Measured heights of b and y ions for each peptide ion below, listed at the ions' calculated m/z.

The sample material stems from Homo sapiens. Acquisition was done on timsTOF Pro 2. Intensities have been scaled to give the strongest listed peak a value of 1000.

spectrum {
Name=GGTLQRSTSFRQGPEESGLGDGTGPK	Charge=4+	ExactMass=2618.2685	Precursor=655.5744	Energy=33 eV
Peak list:
(244.1656, 318) <y2>
(301.1870, 463) <y3>
(329.1819, 357) <b4>
(372.6980, 541) <y8++>
(401.2087, 408) <y9++>
(574.2831, 286) <y6>
(631.3046, 1000) <y7>
(688.8551, 274) <b13++>
(700.3737, 420) <b7>
(744.3887, 349) <y8>
(792.8843, 373) <y16++>
(801.4101, 239) <y9>
(801.4213, 365) <b8>
(801.9028, 141) <b15++>
(866.4185, 435) <y17++>
(866.4241, 302) <b16++>
(888.4421, 678) <y10>
(888.4534, 98) <b9>
(909.9345, 357) <y18++>
(909.9401, 396) <b17++>
(938.4508, 565) <b18++>
(994.9929, 455) <b19++>
(1017.4847, 184) <y11>
(1023.5036, 239) <b20++>
(1035.5217, 274) <b10>
}

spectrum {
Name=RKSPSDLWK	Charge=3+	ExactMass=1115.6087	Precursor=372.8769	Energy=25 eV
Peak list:
(278.6637, 682) <b5++>
(285.2033, 439) <b2>
(333.1921, 481) <y2>
(336.1772, 1000) <b6++>
(372.2354, 864) <b3>
(373.1976, 47) <y6++>
(392.7192, 668) <b7++>
(446.2762, 766) <y3>
(485.7589, 402) <b8++>
(556.3202, 645) <b5>
(561.3031, 911) <y4>
(648.3351, 481) <y5>
(671.3471, 916) <b6>
(745.3879, 187) <y6>
(784.4312, 500) <b7>
(960.5149, 360) <y8>
}

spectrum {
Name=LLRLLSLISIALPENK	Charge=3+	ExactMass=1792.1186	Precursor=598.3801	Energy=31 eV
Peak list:
(261.1557, 457) <y2>
(383.2765, 211) <b3>
(390.1983, 159) <y3>
(405.2840, 184) <b7++>
(461.8260, 289) <b8++>
(487.2511, 651) <y4>
(505.3420, 324) <b9++>
(561.8841, 327) <b10++>
(597.4026, 124) <b11++>
(600.3351, 251) <y5>
(609.4446, 257) <b5>
(671.3723, 586) <y6>
(696.4767, 551) <b6>
(784.4564, 411) <y7>
(809.5607, 657) <b7>
(871.4883, 1000) <y8>
(922.6448, 203) <b8>
(984.5724, 192) <y9>
(1009.6768, 246) <b9>
(1122.7609, 116) <b10>
(1193.7980, 176) <b11>
}

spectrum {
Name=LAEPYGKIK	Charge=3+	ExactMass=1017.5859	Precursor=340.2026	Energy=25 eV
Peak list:
(260.1969, 459) <y2>
(353.2183, 802) <y6++>
(388.2918, 369) <y3>
(411.2238, 117) <b4>
(445.3133, 852) <y4>
(608.3766, 1000) <y5>
(705.4294, 833) <y6>
}

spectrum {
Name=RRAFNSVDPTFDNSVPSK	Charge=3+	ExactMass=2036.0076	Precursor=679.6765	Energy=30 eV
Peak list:
(234.1448, 620) <y2>
(331.1976, 700) <y3>
(473.7463, 1000) <b8++>
(631.3409, 410) <y6>
(646.3307, 140) <b11++>
(703.8442, 480) <b12++>
(760.8657, 660) <b13++>
(804.3817, 365) <b14++>
(853.9159, 470) <b15++>
(893.4363, 390) <y8>
(902.4423, 485) <b16++>
(946.4854, 550) <b8>
(1091.5367, 385) <y10>
}

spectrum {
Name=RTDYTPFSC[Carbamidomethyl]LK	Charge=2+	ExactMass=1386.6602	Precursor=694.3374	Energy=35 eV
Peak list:
(260.1969, 759) <y2>
(373.1830, 546) <b3>
(420.2275, 730) <y3>
(507.2596, 426) <y4>
(536.2463, 922) <b4>
(637.2940, 1000) <b5>
(734.3468, 631) <b6>
(751.3807, 801) <y6>
(852.4284, 567) <y7>
(881.4152, 411) <b7>
(968.4472, 617) <b8>
(1015.4918, 213) <y8>
(1128.4779, 426) <b9>
(1231.5664, 347) <y10>
(1241.5619, 383) <b10>
}

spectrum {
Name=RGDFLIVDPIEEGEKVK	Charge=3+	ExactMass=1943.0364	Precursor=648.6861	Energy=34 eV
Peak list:
(329.1568, 339) <b3>
(374.2762, 348) <y3>
(458.7480, 705) <b8++>
(476.2252, 852) <b4>
(507.2744, 626) <b9++>
(514.7848, 931) <y9++>
(560.3402, 856) <y5>
(572.2982, 795) <y10++>
(589.3093, 795) <b5>
(621.8325, 539) <y11++>
(689.3828, 313) <y6>
(692.8590, 400) <b12++>
(702.3933, 1000) <b6>
(801.4617, 104) <b7>
(818.4254, 535) <y7>
(916.4887, 396) <b8>
(931.5095, 209) <y8>
(1013.5414, 291) <b9>
(1028.5623, 430) <y9>
(1126.6255, 122) <b10>
(1143.5892, 252) <y10>
(1242.6576, 239) <y11>
(1255.6681, 96) <b11>
(1355.7417, 257) <y12>
(1570.7748, 296) <b14>
}

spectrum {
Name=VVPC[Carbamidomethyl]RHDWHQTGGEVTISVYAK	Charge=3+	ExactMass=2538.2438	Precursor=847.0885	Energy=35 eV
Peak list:
(567.3137, 645) <y5>
(594.2800, 819) <b9++>
(658.3093, 445) <b10++>
(676.8564, 548) <y13++>
(781.4454, 335) <y7>
(830.3759, 71) <b14++>
(838.4255, 1000) <y15++>
(864.4145, 348) <b7>
(879.9101, 452) <b15++>
(880.5139, 548) <y8>
(895.9390, 587) <y16++>
(1050.4938, 135) <b8>
(1080.0261, 316) <b19++>
(1123.5994, 342) <y11>
(1171.0608, 606) <y20++>
(1187.5527, 426) <b9>
(1197.0764, 587) <b21++>
(1224.6471, 181) <y12>
}

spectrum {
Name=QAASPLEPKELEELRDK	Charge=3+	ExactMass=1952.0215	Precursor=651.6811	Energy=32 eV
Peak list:
(358.1721, 361) <b4>
(531.3250, 510) <y4>
(580.3195, 686) <y9++>
(582.8166, 510) <b11++>
(628.8459, 531) <y10++>
(647.3379, 645) <b12++>
(660.3675, 485) <y5>
(693.3672, 583) <y11++>
(711.8592, 552) <b13++>
(749.9092, 1000) <y12++>
(789.4101, 562) <y6>
(798.4356, 660) <y13++>
(841.9516, 217) <y14++>
(877.4702, 608) <y15++>
(902.4942, 557) <y7>
(903.9653, 758) <b16++>
(912.9887, 330) <y16++>
(1031.5367, 237) <y8>
(1159.6317, 407) <y9>
(1256.6844, 108) <y10>
(1385.7271, 304) <y11>
}

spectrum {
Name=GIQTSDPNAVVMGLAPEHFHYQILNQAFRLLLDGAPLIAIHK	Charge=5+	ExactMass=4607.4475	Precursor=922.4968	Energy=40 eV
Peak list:
(284.1717, 324) <y2>
(299.1714, 422) <b3>
(396.2605, 1000) <y7++>
(400.2191, 341) <b4>
(431.7791, 297) <y8++>
(468.2929, 277) <y4>
(487.2511, 382) <b5>
(574.3453, 483) <y11++>
(581.3770, 199) <y5>
(602.2780, 226) <b6>
(694.4610, 206) <y6>
(765.4799, 44) <y14++>
(791.5138, 365) <y7>
(813.3737, 287) <b8>
(884.4108, 233) <b9>
(919.5724, 277) <y9>
(938.5620, 314) <y17++>
(983.4792, 209) <b10>
(1034.5994, 281) <y10>
(1051.5099, 179) <b20++>
(1052.1255, 118) <y19++>
(1133.0415, 281) <b21++>
(1147.6833, 37) <y11>
(1213.5881, 284) <b12>
(1253.6128, 139) <b23++>
(1254.2285, 311) <y22++>
(1270.6096, 213) <b13>
(1383.6937, 301) <b14>
(1577.8693, 263) <y27++>
}

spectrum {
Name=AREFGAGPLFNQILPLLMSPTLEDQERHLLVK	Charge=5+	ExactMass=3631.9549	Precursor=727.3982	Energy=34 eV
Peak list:
(393.6983, 485) <b8++>
(504.2565, 333) <b4>
(523.7745, 426) <b10++>
(561.2780, 333) <b5>
(580.7960, 477) <b11++>
(632.3151, 181) <b6>
(633.8437, 591) <y10++>
(644.8253, 971) <b12++>
(689.3365, 992) <b7>
(701.3673, 912) <b13++>
(740.9095, 540) <y12++>
(765.5094, 342) <y6>
(789.4359, 1000) <y13++>
(806.4357, 553) <b15++>
(832.9520, 561) <y14++>
(898.4722, 515) <y15++>
(899.4734, 333) <b9>
(919.5198, 262) <b17++>
(955.0142, 490) <y16++>
(1011.5563, 456) <y17++>
(1022.6105, 359) <y8>
(1046.5417, 236) <b10>
(1060.0826, 688) <y18++>
(1137.6375, 312) <y9>
(1160.5847, 375) <b11>
(1266.6801, 42) <y10>
(1288.6433, 63) <b12>
(1514.8114, 89) <b14>
(1664.8966, 224) <y14>
}

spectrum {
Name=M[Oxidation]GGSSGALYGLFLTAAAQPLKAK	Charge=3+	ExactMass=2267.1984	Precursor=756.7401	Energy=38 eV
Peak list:
(262.0856, 175) <b3>
(346.2449, 725) <y3>
(499.8033, 638) <y10++>
(556.3453, 606) <y11++>
(556.3817, 569) <y5>
(564.2083, 625) <b7>
(629.8795, 756) <y12++>
(677.2923, 769) <b8>
(684.4403, 475) <y6>
(714.9323, 488) <y14++>
(755.4774, 519) <y7>
(796.4640, 1000) <y15++>
(826.5145, 462) <y8>
(840.3557, 587) <b9>
(853.0060, 875) <y16++>
(888.5245, 819) <y17++>
(897.3771, 462) <b10>
(897.5516, 575) <y9>
(917.0353, 425) <y18++>
(960.5513, 419) <y19++>
(998.5993, 594) <y10>
(1004.0673, 175) <y20++>
(1010.4612, 350) <b11>
(1032.5780, 525) <y21++>
(1111.6833, 456) <y11>
(1157.5295, 769) <b12>
(1258.7518, 356) <y12>
(1428.8573, 438) <y14>
}